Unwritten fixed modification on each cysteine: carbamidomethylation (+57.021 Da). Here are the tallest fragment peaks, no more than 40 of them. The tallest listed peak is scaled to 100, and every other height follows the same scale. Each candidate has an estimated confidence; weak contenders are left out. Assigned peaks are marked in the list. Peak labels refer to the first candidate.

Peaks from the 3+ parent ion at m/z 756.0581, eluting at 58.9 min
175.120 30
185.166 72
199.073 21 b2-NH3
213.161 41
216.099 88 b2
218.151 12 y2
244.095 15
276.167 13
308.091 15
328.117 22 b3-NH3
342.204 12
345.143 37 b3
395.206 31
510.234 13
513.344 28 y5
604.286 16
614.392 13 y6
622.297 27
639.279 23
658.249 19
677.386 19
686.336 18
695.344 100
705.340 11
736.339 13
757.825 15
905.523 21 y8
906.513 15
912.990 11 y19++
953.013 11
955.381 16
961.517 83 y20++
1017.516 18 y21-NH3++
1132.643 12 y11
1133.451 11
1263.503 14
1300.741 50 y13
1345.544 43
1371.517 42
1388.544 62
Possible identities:
1) TNEPGTAASHPAGAVYQTPVVAK 90%
Mods: none | Molecular formula: C99H156N28O33 | Calculated mass: 2265.1390 Da | Precursor error: +6.0 ppm | Backbone bonds with an ion: 9 of 22 | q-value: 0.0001 | Species: Ixodes scapularis | Observed mass: 2265.152 Da

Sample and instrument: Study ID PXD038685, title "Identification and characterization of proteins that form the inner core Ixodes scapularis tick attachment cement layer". The study's record names Ixodes scapularis and Oryctolagus cuniculus. Recorded for this sample: extract: urea protein extract, trypsin digest. Proteolysis: trypsin. Which instrument? Q Exactive HF.